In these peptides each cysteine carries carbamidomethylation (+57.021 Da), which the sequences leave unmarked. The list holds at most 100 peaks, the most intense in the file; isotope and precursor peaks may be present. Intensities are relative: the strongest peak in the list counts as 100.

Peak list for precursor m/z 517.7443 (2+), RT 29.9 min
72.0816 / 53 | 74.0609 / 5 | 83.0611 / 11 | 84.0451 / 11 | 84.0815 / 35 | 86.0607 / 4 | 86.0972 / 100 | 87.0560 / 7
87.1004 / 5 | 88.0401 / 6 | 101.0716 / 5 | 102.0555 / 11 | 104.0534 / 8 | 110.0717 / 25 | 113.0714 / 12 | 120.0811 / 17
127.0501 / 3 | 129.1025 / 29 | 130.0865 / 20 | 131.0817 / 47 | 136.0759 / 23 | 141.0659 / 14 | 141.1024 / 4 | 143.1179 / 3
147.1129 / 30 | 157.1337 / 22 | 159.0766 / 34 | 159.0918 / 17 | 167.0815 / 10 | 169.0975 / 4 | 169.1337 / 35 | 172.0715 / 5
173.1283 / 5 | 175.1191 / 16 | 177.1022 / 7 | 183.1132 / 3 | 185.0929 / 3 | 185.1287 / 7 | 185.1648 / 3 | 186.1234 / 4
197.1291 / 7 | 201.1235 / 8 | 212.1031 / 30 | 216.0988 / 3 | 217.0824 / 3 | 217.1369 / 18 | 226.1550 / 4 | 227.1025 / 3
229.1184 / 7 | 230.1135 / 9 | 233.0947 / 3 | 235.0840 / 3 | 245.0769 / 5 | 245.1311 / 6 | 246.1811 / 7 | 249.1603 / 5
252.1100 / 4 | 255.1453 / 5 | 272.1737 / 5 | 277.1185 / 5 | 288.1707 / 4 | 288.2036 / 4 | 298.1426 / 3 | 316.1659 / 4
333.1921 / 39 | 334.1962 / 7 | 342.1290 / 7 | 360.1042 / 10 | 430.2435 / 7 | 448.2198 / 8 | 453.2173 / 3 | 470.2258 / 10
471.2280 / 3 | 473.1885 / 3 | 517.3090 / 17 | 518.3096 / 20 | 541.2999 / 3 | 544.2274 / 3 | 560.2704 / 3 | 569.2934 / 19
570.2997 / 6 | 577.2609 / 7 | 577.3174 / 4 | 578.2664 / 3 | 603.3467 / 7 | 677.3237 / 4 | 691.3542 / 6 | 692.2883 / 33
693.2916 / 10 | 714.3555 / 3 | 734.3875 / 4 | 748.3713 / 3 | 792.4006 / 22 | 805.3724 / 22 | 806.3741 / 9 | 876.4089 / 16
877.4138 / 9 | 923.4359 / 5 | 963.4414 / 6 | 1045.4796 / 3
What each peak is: y1 +K = 147.11, y2 +W = 333.19, y3 +D = 448.22, y4 +E = 577.26, y5 +D = 692.29, y6 +L = 805.37, y7 +A = 876.41, y8 +S = 963.44, b2 +AS = 159.08, b3 +A = 230.11, y1-H2O = 129.10, y1-NH3 = 130.09, y2-NH3 = 316.17, b2-H2O = 141.07, b3-H2O = 212.10, a2 = 131.08, int. DED = 360.10, int. LDED = 473.19, immonium E-H2O = 84.05, immonium K-NH3 = 84.08, immonium L/I = 86.10, immonium D = 88.04, immonium E = 102.06, immonium W = 159.09, immonium L/I isotope = 87.10, y2 isotope = 334.20, y4 isotope = 578.27, y5 isotope = 693.29, y6 isotope = 806.37, y7 isotope = 877.41
Top candidate: ASALDEDWK
Certainty: very strong, 99%
Elemental formula: C45H67N11O17; Monoisotopic mass: 1033.4716 Da; Intensity explained: 50%; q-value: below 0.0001; Measured neutral mass: 1033.474 Da; Order not fixed by the main ion series: none

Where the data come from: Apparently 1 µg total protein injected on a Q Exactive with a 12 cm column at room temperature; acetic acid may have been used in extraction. Proteins were subjected to digestion with trypsin. Fragmented by HCD.